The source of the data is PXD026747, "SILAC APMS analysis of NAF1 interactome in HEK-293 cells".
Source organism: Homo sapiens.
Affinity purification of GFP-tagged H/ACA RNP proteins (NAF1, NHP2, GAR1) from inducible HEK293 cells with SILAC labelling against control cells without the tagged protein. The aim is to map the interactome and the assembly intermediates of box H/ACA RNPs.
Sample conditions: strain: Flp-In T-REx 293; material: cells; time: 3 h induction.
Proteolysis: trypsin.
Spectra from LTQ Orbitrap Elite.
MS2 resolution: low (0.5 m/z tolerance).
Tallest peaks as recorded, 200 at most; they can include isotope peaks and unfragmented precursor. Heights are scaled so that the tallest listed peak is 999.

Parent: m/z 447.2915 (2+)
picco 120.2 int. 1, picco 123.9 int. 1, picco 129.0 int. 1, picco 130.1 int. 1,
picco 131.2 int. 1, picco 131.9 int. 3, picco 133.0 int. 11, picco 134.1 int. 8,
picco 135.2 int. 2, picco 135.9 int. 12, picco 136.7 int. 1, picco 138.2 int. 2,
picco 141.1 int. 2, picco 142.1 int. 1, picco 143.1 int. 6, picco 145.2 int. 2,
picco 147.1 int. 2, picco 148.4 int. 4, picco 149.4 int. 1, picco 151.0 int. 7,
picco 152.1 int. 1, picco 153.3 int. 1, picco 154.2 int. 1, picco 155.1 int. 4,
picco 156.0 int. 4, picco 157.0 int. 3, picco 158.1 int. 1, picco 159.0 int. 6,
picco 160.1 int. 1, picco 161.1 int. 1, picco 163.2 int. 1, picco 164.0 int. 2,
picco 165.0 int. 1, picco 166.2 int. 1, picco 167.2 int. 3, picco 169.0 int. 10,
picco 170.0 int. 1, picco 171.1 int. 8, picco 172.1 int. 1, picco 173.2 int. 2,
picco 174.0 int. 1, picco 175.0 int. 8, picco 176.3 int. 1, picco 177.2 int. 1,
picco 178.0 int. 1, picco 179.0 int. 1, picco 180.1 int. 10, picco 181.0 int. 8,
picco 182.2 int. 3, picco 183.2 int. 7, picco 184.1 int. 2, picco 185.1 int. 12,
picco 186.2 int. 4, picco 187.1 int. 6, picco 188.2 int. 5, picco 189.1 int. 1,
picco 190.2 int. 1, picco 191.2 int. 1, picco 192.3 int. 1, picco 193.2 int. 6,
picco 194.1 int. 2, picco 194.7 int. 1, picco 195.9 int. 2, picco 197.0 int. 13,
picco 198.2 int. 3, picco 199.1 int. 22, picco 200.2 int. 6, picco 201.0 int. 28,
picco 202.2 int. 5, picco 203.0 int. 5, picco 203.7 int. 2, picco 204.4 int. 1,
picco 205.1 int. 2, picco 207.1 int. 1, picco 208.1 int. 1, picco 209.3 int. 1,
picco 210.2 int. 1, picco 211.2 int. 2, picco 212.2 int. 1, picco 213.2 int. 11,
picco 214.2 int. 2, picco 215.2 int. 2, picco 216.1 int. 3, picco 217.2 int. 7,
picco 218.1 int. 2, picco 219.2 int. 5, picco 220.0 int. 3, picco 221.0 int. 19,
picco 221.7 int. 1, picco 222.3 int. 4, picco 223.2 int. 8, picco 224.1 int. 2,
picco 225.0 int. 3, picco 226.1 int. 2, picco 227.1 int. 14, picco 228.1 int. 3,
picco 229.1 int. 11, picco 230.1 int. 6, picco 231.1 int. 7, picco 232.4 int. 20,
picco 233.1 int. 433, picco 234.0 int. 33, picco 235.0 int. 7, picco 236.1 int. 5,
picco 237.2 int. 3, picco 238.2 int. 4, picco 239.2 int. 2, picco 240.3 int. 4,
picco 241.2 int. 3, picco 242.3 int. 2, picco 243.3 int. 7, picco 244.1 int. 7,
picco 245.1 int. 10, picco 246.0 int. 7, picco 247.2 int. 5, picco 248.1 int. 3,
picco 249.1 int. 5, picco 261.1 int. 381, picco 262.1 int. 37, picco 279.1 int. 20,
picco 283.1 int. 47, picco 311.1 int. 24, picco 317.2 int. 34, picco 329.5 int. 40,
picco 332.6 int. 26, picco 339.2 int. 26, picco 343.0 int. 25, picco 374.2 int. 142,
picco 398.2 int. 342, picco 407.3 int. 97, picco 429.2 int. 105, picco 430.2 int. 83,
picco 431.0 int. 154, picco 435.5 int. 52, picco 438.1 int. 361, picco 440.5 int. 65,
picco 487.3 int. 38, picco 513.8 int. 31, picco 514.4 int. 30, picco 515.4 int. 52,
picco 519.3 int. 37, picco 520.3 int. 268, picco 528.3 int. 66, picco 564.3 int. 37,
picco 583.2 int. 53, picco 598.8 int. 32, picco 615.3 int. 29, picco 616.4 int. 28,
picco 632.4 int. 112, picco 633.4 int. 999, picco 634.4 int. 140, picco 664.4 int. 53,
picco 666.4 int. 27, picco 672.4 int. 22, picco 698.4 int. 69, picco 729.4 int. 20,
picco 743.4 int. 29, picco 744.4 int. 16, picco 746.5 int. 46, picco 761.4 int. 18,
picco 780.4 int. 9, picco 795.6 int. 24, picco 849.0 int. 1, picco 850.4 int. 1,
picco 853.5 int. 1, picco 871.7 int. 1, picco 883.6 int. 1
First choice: FLLLQQK(+4)
Chance of being right: 99%
Modified residues: a SILAC label on K7 | Molecular formula: C43H68[2H]4N10O10 | Calculated monoisotopic mass: 892.5684 Da | Precursor error: +0.1 ppm | Bonds covered: 5 of 6 | Measured neutral mass: 892.568 Da
Fragment assignments: 233.1 [a2], 261.1 [b2], 317.2 [y5(2+)], 374.2 [b3], 407.3 [y3], 438.1 [p-H2O(2+)], 487.3 [b4], 520.3 [y4], 633.4 [y5], 634.4 [y5 13C], 743.4 [b6], 744.4 [b6 13C], 746.5 [y6]